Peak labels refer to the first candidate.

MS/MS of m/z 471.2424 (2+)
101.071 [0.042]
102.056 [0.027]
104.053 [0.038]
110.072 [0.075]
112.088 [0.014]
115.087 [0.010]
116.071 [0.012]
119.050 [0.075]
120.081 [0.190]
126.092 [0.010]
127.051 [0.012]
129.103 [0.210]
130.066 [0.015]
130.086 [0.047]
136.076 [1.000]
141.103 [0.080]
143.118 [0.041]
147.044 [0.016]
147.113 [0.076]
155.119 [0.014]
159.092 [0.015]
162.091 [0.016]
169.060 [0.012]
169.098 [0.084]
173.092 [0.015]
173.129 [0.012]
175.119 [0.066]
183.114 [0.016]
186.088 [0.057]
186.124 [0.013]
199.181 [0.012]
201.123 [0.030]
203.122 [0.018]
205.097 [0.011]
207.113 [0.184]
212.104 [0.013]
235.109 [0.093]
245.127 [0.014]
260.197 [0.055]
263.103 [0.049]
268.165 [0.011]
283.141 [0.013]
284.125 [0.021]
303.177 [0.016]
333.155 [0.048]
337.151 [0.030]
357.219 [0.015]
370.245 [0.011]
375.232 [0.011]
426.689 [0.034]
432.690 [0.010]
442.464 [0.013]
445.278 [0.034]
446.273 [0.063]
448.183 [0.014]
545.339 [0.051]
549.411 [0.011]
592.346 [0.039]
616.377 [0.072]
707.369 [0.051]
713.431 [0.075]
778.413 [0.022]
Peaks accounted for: 147.11 (y1 +K), 260.20 (y2 +L), 445.28 (y4 +GQ), 592.35 (y5 +F), 707.37 (y6 +D), 778.41 (y7 +A), 235.11 (b2 +YA), 129.10 (y1-H2O), 130.09 (y1-NH3), 370.25 (y3-H2O), 207.11 (a2), 186.09 (internal GQ), 205.10 (internal FG), 263.10 (internal DF), 333.16 (internal FGQ), 448.18 (internal DFGQ), 101.07 (imm Q), 120.08 (imm F), 136.08 (imm Y)
Proposed sequence: YADFGQLK [0.99]
Modified residues: none
Formula: C44H64N10O13
Calculated mass: 940.4654 Da
Precursor mass error: +5.1 ppm
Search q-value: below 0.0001
Measured neutral mass: 940.470 Da
Order not fixed by the main ion series: G5-Q6

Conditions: The sample: material: cell pellet. Protein cleavage by trypsin. Instrument = Q Exactive.